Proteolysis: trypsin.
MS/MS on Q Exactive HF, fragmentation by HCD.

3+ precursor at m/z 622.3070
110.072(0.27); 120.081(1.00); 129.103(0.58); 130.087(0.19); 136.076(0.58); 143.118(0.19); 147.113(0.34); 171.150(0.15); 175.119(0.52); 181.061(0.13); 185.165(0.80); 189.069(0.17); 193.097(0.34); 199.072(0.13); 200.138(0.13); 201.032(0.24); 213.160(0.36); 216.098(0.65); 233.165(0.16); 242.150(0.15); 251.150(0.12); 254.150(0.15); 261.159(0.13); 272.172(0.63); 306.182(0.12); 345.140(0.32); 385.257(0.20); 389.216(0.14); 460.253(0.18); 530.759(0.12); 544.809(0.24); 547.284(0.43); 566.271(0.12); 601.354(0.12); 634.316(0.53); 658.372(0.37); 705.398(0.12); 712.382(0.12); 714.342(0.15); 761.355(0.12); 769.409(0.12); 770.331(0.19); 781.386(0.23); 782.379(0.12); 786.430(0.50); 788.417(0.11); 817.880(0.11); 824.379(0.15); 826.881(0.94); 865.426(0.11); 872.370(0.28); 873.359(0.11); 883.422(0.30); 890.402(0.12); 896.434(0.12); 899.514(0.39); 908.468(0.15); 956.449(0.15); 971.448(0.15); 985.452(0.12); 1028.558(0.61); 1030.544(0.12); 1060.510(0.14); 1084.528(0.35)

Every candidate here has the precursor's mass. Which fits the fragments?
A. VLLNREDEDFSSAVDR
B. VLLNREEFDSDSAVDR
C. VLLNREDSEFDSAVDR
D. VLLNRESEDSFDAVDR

A fits best.

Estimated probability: 0.99
What each peak is:
120.081	imm F
175.119	y1
185.165	a2
213.160	b2
389.216	y3
460.253	y4
547.284	y5
634.316	y6
770.331	y13++
781.386	y7
817.880	y14-H2O++
826.881	y14++
883.422	y15++
1084.528	b9